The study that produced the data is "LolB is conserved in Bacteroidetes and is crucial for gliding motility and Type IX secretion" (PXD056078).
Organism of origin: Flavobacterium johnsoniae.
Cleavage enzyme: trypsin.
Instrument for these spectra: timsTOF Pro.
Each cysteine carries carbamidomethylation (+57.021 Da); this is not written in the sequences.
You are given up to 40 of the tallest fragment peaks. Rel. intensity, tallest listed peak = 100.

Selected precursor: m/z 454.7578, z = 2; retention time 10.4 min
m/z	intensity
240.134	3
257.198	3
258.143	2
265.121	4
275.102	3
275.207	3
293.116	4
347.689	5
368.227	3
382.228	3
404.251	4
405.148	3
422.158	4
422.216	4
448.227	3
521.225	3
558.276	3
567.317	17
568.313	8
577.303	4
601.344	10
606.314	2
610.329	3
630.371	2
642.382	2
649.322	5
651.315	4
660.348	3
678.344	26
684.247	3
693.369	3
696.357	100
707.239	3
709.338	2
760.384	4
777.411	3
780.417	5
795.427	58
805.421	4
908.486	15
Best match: LVEYEKK 99%
Backbone bonds with an ion: 5 of 6 | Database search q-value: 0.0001 | From protein: Alpha-glycosyltransferase-like protein Glycosyltransferase family 4 (Fjoh_0338, A5FN53) | Position in protein: 164-170 | Measured neutral mass: 907.501 Da
Fragment annotation:
240.134	3	int. EK-18
257.198	3	y2-18
258.143	2	int. EK
265.121	4	int. EY-28
275.102	3	int. EY-18
275.207	3	y2
293.116	4	int. EY
347.689	5	?
368.227	3	?
382.228	3	?
404.251	4	y3
405.148	3	?
422.158	4	int. EYE
422.216	4	?
448.227	3	?
521.225	3	int. VEYE
558.276	3	?
567.317	17	y4
568.313	8	?
577.303	4	?
601.344	10	?
606.314	2	?
610.329	3	?
630.371	2	?
642.382	2	?
649.322	5	?
651.315	4	?
660.348	3	?
678.344	26	y5-18
684.247	3	?
693.369	3	?
696.357	100	y5
707.239	3	?
709.338	2	?
760.384	4	?
777.411	3	y6-18
780.417	5	?
795.427	58	y6
805.421	4	?
908.486	15	?